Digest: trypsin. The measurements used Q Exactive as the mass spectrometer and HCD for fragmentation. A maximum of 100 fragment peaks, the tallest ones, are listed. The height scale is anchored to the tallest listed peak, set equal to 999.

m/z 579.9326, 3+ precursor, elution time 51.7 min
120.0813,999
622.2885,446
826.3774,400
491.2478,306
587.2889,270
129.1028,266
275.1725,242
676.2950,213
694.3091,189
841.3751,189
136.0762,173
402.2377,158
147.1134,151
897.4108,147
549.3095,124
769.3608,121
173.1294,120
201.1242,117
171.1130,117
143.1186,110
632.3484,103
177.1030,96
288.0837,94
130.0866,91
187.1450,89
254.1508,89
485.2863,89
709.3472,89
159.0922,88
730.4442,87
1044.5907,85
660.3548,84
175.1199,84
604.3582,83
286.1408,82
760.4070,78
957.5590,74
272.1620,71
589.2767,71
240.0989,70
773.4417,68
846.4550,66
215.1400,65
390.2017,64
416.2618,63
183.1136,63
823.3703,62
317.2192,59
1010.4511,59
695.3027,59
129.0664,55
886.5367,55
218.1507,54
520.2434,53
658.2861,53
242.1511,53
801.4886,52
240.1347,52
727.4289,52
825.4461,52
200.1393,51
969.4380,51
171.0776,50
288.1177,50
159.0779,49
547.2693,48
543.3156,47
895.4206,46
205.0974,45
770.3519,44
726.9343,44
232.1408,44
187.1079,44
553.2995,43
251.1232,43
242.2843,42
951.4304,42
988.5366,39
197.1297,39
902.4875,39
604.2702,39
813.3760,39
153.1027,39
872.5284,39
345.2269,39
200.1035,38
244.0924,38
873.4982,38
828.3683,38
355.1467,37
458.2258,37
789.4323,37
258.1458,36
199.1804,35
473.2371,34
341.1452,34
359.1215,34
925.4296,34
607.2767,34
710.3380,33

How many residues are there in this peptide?
16 residues.

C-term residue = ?
Lysine, K.

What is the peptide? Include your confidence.
- KEFDSSFAGFMTDGAK: 0.99

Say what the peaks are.
ion	m/z
imm F	120.0813
int. AG	129.0664
y1-H2O+	129.1028
y1-NH3+	130.0866
y1+	147.1134
int. GF-CO	177.1030
y2-H2O+	200.1393
y2-NH3+	201.1242
int. GF	205.0974
y2+	218.1507
b2-H2O+	240.1347
int. DGA	244.0924
b2+	258.1458
y3+	275.1725
y4+	390.2017
y5-H2O+	473.2371
y5+	491.2478
b4+	520.2434
y6-H2O+	604.2702
b5+	607.2767
y6+	622.2885
y13-H2O++	658.2861
b6-H2O+	676.2950
b6+	694.3091
y7+	769.3608
a7+	813.3760
b7-H2O+	823.3703
y8+	826.3774
b7+	841.3751
y9+	897.4108
b9-H2O+	951.4304
b9+	969.4380
Probably co-isolated: ISALLIDDGLK (2+, m/z 579.34): b3+ 272.1620, y3+ 317.2192, y6+ 660.3548, y7+ 773.4417, y9+ 957.5590, y10+ 1044.5907